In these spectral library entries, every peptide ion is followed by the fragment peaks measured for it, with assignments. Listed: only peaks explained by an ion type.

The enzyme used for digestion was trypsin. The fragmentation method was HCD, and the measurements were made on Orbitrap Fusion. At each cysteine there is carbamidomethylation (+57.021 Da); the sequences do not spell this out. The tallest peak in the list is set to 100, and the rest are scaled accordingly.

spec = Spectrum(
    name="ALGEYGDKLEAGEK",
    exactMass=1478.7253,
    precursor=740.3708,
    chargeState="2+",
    peaks={
    129.10: (24.3, "y1-18"),
    130.09: (17.8, "y1-17"),
    136.08: (28.6, "immonium Y"),
    147.11: (35.0, "y1"),
    157.13: (100.0, "a2"),
    159.08: (6.8, "internal GE-28"),
    171.11: (6.6, "internal LG"),
    185.13: (50.7, "b2"),
    187.07: (22.6, "internal GE"),
    242.15: (34.3, "b3"),
    258.11: (6.2, "internal EAG"),
    258.14: (9.5, "y2-18"),
    276.15: (6.0, "y2"),
    300.16: (8.3, "internal LGE"),
    333.18: (17.0, "y3"),
    343.20: (15.1, "a4"),
    350.13: (12.7, "internal GEY"),
    371.19: (23.1, "b4"),
    404.21: (34.5, "y4"),
    533.26: (14.1, "y5"),
    555.28: (18.6, "y10^2"),
    646.34: (14.0, "y6"),
    648.31: (24.3, "y12^2"),
    648.81: (28.4, "y12^2 13C"),
    649.31: (44.2, "y12^2 13C2"),
    704.85: (10.8, "y13^2"),
    705.35: (11.1, "y13^2 13C"),
    705.85: (18.2, "y13^2 13C2"),
    774.44: (13.5, "y7"),
    889.46: (8.0, "y8"),
    946.48: (37.2, "y9"),
    1109.54: (32.3, "y10"),
    1295.61: (27.6, "y12"),
    1296.61: (29.2, "y12 13C"),
    1297.61: (34.3, "y12 13C2")
}
)
Confidence: 0.99